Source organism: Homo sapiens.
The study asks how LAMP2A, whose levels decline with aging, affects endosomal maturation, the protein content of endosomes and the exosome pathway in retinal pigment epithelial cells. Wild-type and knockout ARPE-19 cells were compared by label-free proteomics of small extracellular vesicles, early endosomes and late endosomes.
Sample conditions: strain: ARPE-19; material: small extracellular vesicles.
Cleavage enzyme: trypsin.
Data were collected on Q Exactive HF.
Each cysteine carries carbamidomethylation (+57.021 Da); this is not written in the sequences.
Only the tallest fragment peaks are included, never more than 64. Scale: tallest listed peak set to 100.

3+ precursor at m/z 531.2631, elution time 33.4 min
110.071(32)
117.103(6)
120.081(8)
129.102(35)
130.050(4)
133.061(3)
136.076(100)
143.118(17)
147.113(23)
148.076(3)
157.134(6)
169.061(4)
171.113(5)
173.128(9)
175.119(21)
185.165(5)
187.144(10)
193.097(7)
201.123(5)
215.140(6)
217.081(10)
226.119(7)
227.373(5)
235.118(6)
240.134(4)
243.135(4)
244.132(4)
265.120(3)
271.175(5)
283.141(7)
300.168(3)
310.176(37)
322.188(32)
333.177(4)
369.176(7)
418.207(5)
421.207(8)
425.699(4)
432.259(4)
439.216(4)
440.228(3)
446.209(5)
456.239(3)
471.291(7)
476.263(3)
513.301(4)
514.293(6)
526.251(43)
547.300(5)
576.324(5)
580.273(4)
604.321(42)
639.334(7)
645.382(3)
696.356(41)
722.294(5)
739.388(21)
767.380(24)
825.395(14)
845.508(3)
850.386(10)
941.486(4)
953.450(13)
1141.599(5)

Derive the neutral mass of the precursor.
The expression (m/z − 1.00728) × 3 evaluates to 1590.767 Da.

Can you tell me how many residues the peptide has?
The peptide has 15 residues.

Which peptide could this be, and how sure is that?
{"AIHPGAGYEGISEYK": "99%"}

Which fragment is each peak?
136.076 = imm. Y, 526.251 = y4, 604.321 = b7, 696.356 = y6, 310.176 = y2, 129.102 = y1-H2O, 110.071 = imm. H, 322.188 = b3, 767.380 = b8, 147.113 = y1, 739.388 = a8, 143.118 = internal GI-CO, 825.395 = y7, 953.450 = b10, 217.081 = internal SE, 173.128 = internal IS-CO, 421.207 = y3-H2O, 226.119 = internal PGA, 639.334 = y5, 283.141 = internal PGAG, 157.134 = a2, 235.118 = internal HP, 201.123 = internal IS, 576.324 = a7, 171.113 = internal GI, 547.300 = b6, 439.216 = y3, 476.263 = b5

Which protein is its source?
Dedicator of cytokinesis protein 5 (DOCK5, Q9H7D0), residues 483 to 497.

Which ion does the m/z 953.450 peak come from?
The m/z 953.450 peak is b10, meaning the first 10 residues (AIHPGAGYEG), charge 1+.

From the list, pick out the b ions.
b3, b5, b6, b7, b8 and b10.

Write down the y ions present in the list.
y1, y2, y3, y4, y5, y6 and y7.